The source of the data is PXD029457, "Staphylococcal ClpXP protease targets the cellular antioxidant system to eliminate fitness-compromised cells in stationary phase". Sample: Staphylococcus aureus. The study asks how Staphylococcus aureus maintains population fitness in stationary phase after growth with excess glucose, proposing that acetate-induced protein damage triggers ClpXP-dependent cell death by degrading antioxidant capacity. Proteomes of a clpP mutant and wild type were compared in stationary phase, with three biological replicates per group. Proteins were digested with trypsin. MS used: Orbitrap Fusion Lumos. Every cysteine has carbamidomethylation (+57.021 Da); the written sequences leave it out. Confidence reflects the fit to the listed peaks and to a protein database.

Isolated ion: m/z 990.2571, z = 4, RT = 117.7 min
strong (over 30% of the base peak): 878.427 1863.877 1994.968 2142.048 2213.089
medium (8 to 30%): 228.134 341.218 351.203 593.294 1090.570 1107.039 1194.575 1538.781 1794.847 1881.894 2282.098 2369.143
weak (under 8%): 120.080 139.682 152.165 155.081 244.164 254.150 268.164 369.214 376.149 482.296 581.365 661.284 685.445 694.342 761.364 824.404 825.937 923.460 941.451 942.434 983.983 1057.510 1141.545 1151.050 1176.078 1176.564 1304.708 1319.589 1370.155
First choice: APFGGGVHGGLYHSQSIESIFASSPGLTIVIPSTPYDAK
Estimated confidence: 90%
Other possibilities: -
Modifications: none; Calculated monoisotopic mass: 3956.9949 Da; Intensity explained: 80%; Bonds covered: 10 of 38; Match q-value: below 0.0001; Order not shown by the fragments: A1-E18, S23-L27, T28-I29, V30-I31, P32-S33, P35-K39
Ions assigned: 120.08 -> Imm-F, 155.08 -> int(PG), 228.13 -> int(GGL), 268.16 -> int(PGL), 369.21 -> int(PGLT), 376.15 -> int(PYD), 482.30 -> int(PGLTI), 581.37 -> int(PGLTIV), 593.29 -> y5, 661.28 -> int(PSTPYD), 694.34 -> y6, 824.40 -> b17-H2O²⁺, 878.43 -> y8, 941.45 -> b19²⁺, 1090.57 -> y10, 1107.04 -> b22²⁺, 1141.55 -> b23-H2O²⁺, 1304.71 -> y12, 1794.85 -> b18, 1863.88 -> b19-H2O, 1881.89 -> b19, 1994.97 -> b20, 2142.05 -> b21, 2213.09 -> b22, 2282.10 -> b23-H2O, 2369.14 -> b24-H2O